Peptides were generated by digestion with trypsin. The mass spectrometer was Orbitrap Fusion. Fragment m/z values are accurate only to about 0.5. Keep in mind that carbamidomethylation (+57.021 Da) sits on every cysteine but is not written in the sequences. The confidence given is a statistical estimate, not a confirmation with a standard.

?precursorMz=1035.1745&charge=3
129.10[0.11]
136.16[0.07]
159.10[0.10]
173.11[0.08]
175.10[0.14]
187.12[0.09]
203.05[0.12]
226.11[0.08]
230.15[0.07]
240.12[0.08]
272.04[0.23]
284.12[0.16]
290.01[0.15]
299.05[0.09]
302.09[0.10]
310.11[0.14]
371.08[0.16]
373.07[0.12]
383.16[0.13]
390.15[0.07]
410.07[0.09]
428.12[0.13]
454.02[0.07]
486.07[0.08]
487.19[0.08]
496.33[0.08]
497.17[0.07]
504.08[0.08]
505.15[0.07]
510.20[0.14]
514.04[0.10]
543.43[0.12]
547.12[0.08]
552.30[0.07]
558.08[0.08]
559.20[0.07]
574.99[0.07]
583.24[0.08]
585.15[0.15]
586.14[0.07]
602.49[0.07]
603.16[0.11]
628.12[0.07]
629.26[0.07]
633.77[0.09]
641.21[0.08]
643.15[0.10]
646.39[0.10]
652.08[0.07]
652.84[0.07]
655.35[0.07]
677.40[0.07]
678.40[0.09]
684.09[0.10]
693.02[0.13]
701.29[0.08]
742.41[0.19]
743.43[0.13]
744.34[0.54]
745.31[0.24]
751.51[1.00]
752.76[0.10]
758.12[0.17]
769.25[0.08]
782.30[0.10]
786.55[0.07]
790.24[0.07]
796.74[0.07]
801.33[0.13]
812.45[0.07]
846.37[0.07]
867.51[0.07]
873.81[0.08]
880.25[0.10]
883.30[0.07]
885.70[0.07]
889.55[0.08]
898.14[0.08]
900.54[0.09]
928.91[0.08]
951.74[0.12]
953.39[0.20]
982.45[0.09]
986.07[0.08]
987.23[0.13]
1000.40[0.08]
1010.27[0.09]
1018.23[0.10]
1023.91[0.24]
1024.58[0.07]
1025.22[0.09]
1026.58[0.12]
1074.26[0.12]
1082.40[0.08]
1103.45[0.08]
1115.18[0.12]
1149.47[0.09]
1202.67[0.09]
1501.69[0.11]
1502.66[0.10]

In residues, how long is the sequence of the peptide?
The peptide has 30 residues.

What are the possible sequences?
MASVDVGSNNQVTVTVPNSESSGVPHTVYK
Certainty: almost certain, 99%

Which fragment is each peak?
129.10 (y1-H2O); 136.16 (Imm-Y); 175.10 (a2); 203.05 (b2); 272.04 (b3-H2O); 290.01 (b3); 310.11 (y2); 371.08 (b4-H2O); 486.07 (b5-H2O); 504.08 (b5); 510.20 (y4); 585.15 (b6-H2O); 586.14 (b6-H2O isotope); 603.16 (b6); 629.26 (y5-H2O); 744.34 (y6); 745.31 (y6 isotope); 751.51 (y14++); 801.33 (y15++); 883.30 (y8-NH3); 900.54 (y8); 951.74 (y18++); 1103.45 (b11); 1501.69 (y14); 1502.66 (y14 isotope)

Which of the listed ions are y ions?
y2, y4, y6, y8, y14, y15 and y18.

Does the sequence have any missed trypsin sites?
None present.

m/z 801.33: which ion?
m/z 801.33 is due to y15++, that is, the last 15 residues (VPNSESSGVPHTVYK), charge 2+.